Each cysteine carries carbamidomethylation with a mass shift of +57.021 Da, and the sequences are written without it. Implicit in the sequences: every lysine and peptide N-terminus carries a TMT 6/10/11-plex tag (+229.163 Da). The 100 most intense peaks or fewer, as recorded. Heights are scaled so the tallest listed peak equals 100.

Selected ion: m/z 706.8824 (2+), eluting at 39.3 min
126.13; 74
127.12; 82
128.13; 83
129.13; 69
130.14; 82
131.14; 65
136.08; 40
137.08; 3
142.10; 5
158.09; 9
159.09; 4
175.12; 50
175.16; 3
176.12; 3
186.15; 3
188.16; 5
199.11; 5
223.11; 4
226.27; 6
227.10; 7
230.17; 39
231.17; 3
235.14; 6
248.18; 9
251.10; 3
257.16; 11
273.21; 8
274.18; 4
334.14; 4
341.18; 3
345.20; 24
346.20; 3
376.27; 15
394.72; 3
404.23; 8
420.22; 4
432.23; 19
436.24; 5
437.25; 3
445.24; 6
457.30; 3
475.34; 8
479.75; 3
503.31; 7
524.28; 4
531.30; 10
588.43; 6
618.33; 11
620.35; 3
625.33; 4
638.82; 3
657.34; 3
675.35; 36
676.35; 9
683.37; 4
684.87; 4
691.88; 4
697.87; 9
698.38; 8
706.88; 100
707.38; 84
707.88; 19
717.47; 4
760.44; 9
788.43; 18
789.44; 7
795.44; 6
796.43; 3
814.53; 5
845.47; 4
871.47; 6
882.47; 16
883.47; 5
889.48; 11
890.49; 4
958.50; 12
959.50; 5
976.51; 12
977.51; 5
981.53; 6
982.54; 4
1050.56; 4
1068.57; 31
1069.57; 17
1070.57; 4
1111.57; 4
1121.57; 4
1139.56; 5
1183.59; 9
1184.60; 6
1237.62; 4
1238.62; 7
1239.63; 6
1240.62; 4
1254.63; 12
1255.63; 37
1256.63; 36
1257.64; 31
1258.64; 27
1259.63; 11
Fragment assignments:
* 175.12 = y1
* 274.18 = y2
* 437.25 = y3
* 524.28 = y4
* 625.33 = y5
* 795.44 = y7
* 882.47 = y8
* 981.53 = y9
* 1068.57 = y10
* 345.20 = b1
* 432.23 = b2
* 531.30 = b3
* 618.33 = b4
* 675.35 = b5
* 788.43 = b6
* 889.48 = b7
* 976.51 = b8
* 158.09 = y1-NH3
* 257.16 = y2-NH3
* 420.22 = y3-NH3
* 1050.56 = y10-H2O
* 657.34 = b5-H2O
* 871.47 = b7-H2O
* 958.50 = b8-H2O
* 1121.57 = b9-H2O
* 404.23 = a2
* 503.31 = a3
* 760.44 = a6
* 697.87 = p-H2O²⁺
* 706.88 = p²⁺
* 223.11 = int SY-CO
* 251.10 = int SY
* 136.08 = immonium Y
* 230.17 = whole tag
* 126.13 = reporter
* 127.12 = reporter
* 128.13 = reporter
* 129.13 = reporter
* 130.14 = reporter
* 131.14 = reporter
* 137.08 = immonium Y iso1
* 176.12 = y1 iso1
* 231.17 = whole tag iso1
* 346.20 = b1 iso1
* 676.35 = b5 iso1
* 698.38 = p-H2O²⁺ iso1
* 707.38 = p²⁺ iso1
* 707.88 = p²⁺ iso2
* 789.44 = b6 iso1
* 883.47 = y8 iso1
* 890.49 = b7 iso1
* 959.50 = b8-H2O iso1
* 977.51 = b8 iso1
* 982.54 = y9 iso1
* 1069.57 = y10 iso1
* 1070.57 = y10 iso2
Proposed peptides:
#1 DSVSGITSYVR - 99%
Modifications: only the fixed ones; Precursor error: -0.5 ppm; Bond coverage: 10 of 10; Order not shown by the fragments: none

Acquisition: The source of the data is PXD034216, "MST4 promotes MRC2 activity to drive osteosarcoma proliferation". Species: Homo sapiens. Proteins were digested with trypsin. Acquisition details: instrument Orbitrap Fusion, fragmentation HCD.